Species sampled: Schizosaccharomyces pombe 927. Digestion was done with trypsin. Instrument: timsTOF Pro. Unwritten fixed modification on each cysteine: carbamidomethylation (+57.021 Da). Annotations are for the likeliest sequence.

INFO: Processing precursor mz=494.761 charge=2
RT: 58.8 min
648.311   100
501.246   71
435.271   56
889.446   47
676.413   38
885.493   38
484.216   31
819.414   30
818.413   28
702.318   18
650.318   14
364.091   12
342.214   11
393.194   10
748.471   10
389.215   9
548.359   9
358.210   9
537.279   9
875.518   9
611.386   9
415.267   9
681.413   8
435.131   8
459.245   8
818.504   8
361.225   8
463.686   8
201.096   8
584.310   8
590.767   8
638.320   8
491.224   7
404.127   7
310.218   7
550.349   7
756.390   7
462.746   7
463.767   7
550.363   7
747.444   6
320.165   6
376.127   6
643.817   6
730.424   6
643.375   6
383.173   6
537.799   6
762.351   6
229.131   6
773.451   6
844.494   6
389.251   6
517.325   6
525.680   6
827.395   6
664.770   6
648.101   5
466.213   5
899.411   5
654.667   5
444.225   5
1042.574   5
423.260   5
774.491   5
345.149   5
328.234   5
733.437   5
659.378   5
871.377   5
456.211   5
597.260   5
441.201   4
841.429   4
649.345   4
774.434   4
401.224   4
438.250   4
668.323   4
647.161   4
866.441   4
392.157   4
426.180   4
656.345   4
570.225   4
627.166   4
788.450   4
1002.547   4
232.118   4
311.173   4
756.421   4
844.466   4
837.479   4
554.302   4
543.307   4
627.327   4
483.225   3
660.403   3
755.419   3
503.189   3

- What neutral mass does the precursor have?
  Evaluating 2 × (m/z − 1.00728) gives 987.507 Da.

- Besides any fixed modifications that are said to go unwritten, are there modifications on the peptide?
  No reportable modification.

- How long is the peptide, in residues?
  The peptide is 10 residues long.

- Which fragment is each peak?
  y4+ at 444.23; y5+ at 501.25; y6+ at 648.31; y8+ at 818.41; y9+ at 889.45; y5-H2O+ at 483.23; y5-NH3+ at 484.22

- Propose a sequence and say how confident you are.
  VAGLFGPGDR
Match probability: 99%
Other candidates: none

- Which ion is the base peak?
  mz=648.311; ion=y6+; description=the last 6 residues (FGPGDR), charge 1+

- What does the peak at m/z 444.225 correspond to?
  Ion y4+ is the peak at m/z 444.225: the last 4 residues (PGDR), charge 1+.